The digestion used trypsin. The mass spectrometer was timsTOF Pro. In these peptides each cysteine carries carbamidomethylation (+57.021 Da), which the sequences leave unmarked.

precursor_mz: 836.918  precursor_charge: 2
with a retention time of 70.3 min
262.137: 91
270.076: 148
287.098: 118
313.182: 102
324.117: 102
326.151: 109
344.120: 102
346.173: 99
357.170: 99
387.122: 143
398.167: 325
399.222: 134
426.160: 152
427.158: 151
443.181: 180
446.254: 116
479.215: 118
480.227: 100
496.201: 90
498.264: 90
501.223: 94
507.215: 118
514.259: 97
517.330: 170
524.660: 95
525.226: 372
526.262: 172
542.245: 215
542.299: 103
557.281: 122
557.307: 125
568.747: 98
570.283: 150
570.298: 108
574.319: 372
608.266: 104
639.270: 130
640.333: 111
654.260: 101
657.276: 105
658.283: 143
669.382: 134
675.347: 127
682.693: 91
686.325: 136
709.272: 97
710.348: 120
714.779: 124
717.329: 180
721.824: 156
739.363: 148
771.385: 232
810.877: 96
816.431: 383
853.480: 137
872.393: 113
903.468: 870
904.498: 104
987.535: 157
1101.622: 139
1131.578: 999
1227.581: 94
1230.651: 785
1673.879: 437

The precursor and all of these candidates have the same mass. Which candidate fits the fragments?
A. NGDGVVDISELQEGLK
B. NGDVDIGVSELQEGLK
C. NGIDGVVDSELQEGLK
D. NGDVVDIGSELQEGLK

A, that is, NGDGVVDISELQEGLK. Counting the matched b and y ions gives 11 for A, 6 for B, 5 for C and 6 for D.

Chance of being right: 0.99
Peak identities:
- b3-NH3+, 270.076
- b3+, 287.098
- b4+, 344.120
- b5-NH3+, 426.160
- b5+, 443.181
- y4+, 446.254
- a6+, 514.259
- b6-NH3+, 525.226
- b6+, 542.245
- y5-NH3+, 557.281
- y5+, 574.319
- b7-H2O+, 639.270
- b7+, 657.276
- y6-H2O+, 669.382
- y15-NH3++, 771.385
- y7+, 816.431
- y8+, 903.468
- y10+, 1131.578
- b12+, 1227.581
- y11+, 1230.651